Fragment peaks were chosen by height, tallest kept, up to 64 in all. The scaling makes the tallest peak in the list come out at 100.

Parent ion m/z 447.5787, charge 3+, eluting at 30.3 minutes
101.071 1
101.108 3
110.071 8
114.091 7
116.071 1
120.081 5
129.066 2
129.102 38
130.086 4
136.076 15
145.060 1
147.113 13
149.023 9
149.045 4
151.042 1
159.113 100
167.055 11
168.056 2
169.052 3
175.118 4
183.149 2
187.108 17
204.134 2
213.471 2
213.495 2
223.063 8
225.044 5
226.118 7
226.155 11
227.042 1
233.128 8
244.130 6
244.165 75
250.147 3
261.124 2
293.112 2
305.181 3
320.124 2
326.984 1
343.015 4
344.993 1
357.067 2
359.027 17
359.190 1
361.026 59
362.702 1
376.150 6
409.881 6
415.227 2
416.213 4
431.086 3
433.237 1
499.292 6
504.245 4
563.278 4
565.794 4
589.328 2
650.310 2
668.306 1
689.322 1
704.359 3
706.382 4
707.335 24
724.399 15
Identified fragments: y1 +K 147.11; y2 +P 244.17; y5 +PGT 499.29; y5(2+) 250.15; y8 +PGA 724.40; y8(2+) 362.70; y11(2+) +YDK 565.79; y12(3+) +P 409.88; y1-18 129.10; y1-17 130.09; y2-18 226.16; y8-18 706.38; a2 183.15; internal PGA 226.12; internal PYD 376.15; internal PYDK 504.25; imm K 101.11; imm Y 136.08
Best match: LPYDKPGAPGTPK (fairly confident)
Formula: C62H97N15O18; Mass error: +0.5 ppm; Intensity explained: 38%; Bond coverage: 6 of 12; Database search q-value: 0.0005; From protein: non-specific serine/threonine protein kinase (DPMN_000993, A0A9D4MKL8); Organism: Dreissena polymorpha; Neutral mass: 1339.714 Da; Order taken from the database: Y3-K5, P6-A8, P9-T11

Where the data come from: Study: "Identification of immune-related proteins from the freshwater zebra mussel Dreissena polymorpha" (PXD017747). The biological material was derived from Dreissena polymorpha. The digestion used trypsin. These spectra were measured on Q Exactive HF.